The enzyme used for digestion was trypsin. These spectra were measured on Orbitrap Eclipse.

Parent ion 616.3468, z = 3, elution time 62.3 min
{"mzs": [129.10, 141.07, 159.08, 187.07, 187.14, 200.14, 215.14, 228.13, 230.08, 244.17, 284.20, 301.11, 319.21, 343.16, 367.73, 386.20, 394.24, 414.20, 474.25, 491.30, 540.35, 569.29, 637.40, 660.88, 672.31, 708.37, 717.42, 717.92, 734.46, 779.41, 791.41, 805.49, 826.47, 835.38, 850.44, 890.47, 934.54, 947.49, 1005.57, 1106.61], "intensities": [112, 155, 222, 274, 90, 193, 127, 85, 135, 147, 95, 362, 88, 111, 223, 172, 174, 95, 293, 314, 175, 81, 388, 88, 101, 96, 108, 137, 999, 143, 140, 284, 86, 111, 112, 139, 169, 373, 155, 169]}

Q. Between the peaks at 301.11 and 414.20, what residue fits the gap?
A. The distance between the peaks is 113.09, which fits the residue mass of leucine or isoleucine (L/I), 113.08.

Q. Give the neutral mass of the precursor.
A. Evaluating 3 × (m/z − 1.00728) gives 1846.019 Da.

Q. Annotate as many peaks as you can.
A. y1-H2O = 129.10, a2 = 159.08, b2 = 187.07, internal-LT-CO = 187.14, internal-AK = 200.14, internal-LT = 215.14, internal-NI = 228.13, y2 = 244.17, b3 = 301.11, y6(2+) = 319.21, y7(2+) = 367.73, a4 = 386.20, internal-PPAK = 394.24, b4 = 414.20, internal-PPPAK = 491.30, y5 = 540.35, y6 = 637.40, y13(2+) = 660.88, y14(2+) = 717.42, y14(2+)+i = 717.92, y7 = 734.46, y8 = 805.49, y9 = 934.54, y10 = 1005.57, y11 = 1106.61

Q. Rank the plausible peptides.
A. GENILTLTAEAPPPAKPK (99%)